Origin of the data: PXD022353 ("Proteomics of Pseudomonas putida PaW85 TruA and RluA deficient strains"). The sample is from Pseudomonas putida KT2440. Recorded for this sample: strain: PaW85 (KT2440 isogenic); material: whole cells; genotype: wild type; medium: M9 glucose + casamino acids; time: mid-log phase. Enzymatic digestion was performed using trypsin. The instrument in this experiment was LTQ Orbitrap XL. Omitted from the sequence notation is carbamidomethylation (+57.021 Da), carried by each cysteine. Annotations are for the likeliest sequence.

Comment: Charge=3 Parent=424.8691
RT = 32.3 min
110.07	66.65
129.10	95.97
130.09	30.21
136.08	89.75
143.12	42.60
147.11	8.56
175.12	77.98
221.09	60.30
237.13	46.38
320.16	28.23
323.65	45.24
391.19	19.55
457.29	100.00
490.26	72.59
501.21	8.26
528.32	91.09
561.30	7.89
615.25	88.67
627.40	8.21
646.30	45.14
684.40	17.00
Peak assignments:
mz,ion
175.12,y1+ +R
391.19,y3+ +TD
490.26,y4+ +V
561.30,y5+ +A
501.21,b4+
615.25,b5+ +N
Top hit: RNDDNPAVTDR
How sure: near certain
Monoisotopic mass: 1271.5854 Da
Explained intensity: 26%
Bonds covered: 6 of 10
Source protein: Lysine--tRNA ligase (lysS, Q88MS3)
Residues: 398-408
Neutral mass: 1271.585 Da
Order not shown by the fragments: R1-D4, T9-D10